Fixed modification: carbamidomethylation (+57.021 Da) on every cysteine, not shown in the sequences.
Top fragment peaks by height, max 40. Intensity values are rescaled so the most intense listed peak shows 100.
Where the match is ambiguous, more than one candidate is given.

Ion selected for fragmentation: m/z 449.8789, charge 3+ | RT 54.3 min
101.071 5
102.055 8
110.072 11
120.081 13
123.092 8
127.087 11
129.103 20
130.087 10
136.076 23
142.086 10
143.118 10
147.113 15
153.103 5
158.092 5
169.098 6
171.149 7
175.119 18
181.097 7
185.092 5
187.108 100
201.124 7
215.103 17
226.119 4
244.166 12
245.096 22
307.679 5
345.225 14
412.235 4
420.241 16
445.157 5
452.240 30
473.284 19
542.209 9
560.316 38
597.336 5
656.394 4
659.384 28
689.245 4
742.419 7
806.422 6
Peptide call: DVDDPM[Oxidation]VSQGLR (99%)
Elemental formula: C54H90N16O22S; Calculated monoisotopic mass: 1346.6136 Da; Matched intensity: 62%; Cleavages seen: 8 of 11; Protein: Alpha-2-macroglobulin-like protein 1 (A2ML1, A8K2U0); Position in protein: 1111-1122; Taxon: Homo sapiens
Peak annotations:
* 187.108 = a2
* 560.316 = y5
* 452.240 = y8(2+)
* 659.384 = y6
* 245.096 = int. PM[Oxidation]
* 473.284 = y4
* 175.119 = y1
* 215.103 = b2
* 420.241 = y8-CH4SO(2+)
* 345.225 = y3
* 542.209 = b5
* 742.419 = y7-CH4SO
* 806.422 = y7
* 101.071 = immonium Q
* 445.157 = b4
* 158.092 = y1-NH3
* 689.245 = b6

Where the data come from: Taxon: Homo sapiens. Conditions of this sample: material: saliva; clinical group: healthy; fraction: 6. The peptides come from proteins digested with trypsin. Fragmentation by HCD.